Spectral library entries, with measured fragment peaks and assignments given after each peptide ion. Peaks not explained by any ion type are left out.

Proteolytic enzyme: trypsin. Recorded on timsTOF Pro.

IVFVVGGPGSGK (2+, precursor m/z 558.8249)
904.489: 59% y(10)
757.421: 31% y(9)
658.349: 100% y(8)
640.337: 4% y(8)-18
541.273: 13% y(7)-18
502.260: 54% y(6)
484.254: 17% y(6)-18
445.239: 36% y(5)
360.225: 12% b(3)
348.190: 4% y(4)
291.164: 6% y(3)
273.157: 3% y(3)-18
How sure: very strong

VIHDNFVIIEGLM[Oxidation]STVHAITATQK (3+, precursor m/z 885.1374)
2653.392: 100% p
2441.250: 35% y(22)
2377.260: 3% y(22)-64
2304.192: 9% y(21)
2075.127: 3% y(19)
1993.021: 3% b(18)
1928.041: 5% y(18)
1473.766: 5% y(14)
1180.641: 3% b(10)
1095.079: 1% y(20)(2+)
1051.589: 2% b(9)
968.551: 2% y(9)
938.504: 6% b(8)
869.480: 9% y(8)
852.452: 2% y(8)-17
825.420: 7% b(7)
732.425: 9% y(7)
726.355: 9% b(6)
661.387: 3% y(6)
619.325: 2% b(11)(2+)
579.287: 3% b(5)
548.298: 6% y(5)
526.297: 2% b(9)(2+)
465.250: 2% b(4)
376.219: 2% y(3)
How sure: very strong

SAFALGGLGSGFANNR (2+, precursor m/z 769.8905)
1233.626: 14% y(13)
1162.595: 37% y(12)
1049.514: 67% y(11)
993.492: 20% y(10)+i
992.491: 19% y(10)
935.463: 20% y(9)
822.381: 100% y(8)
765.363: 22% y(7)
678.335: 11% y(6)
608.810: 6% y(13)-17(2+)
581.806: 7% y(12)(2+)
474.238: 7% y(4)
472.256: 6% b(5)-18
377.178: 22% b(4)
306.142: 25% b(3)
How sure: very strong

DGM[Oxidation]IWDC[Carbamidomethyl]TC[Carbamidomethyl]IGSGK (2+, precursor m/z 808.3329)
1615.648: 30% p
1500.600: 5% y(13)
1296.563: 29% y(11)
1183.484: 100% y(10)
1165.471: 3% y(10)-18
1137.365: 3% b(9)-18
997.405: 92% y(9)
995.353: 5% b(8)
894.296: 6% b(7)
882.377: 18% y(8)
865.357: 2% y(8)-17
799.330: 21% p-18(2+)
734.279: 12% b(6)
722.343: 16% y(7)
722.303: 3% y(12)(2+)
716.273: 3% b(6)-18
621.299: 17% y(6)
619.249: 25% b(5)
591.253: 17% a(5)
583.733: 5% y(10)-17(2+)
555.255: 10% b(5)-64
461.269: 10% y(5)
433.173: 23% b(4)
405.179: 8% a(4)
369.173: 4% b(4)-64
348.185: 28% y(4)
320.090: 55% b(3)
318.144: 3% int GM[Oxidation]I
302.077: 4% b(3)-18
291.163: 7% y(3)
How sure: very strong